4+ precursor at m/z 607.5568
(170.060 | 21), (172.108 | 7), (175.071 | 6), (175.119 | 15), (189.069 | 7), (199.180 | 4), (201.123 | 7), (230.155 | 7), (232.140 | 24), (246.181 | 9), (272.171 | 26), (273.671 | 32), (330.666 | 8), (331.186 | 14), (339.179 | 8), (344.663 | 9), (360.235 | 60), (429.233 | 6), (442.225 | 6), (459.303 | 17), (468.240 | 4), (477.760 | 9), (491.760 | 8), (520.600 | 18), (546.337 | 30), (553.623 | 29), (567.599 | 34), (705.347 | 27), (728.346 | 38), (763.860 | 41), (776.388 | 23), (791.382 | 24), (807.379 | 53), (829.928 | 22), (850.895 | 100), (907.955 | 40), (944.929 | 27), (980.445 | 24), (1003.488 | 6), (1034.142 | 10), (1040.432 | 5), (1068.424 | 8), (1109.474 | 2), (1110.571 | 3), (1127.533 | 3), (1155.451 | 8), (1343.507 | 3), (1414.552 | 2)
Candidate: LEWVATISGGGGNTYYPDSVKGR
Match probability: 90%
Mods: none | Matched intensity: 23% | Backbone bonds with an ion: 6 of 22 | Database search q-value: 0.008 | Organism: Mus musculus | Order not fixed by the main ion series: L1-P17
What each peak is: y(3)-17^2+ 172.108, y(1) 175.119, y(4)^2+ 230.155, y(2) 232.140, y(5)^2+ 273.671, y(6)^2+ 331.186, y(3) 360.235, y(4) 459.303, y(5) 546.337

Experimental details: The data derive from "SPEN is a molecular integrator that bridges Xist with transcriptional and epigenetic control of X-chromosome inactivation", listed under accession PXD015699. The sample was prepared from Mus musculus. Sample details: material: nuclear extract; extract: GFP-trap immunoprecipitate. The proteins had been digested by trypsin. Acquisition: HCD on Q Exactive HF-X.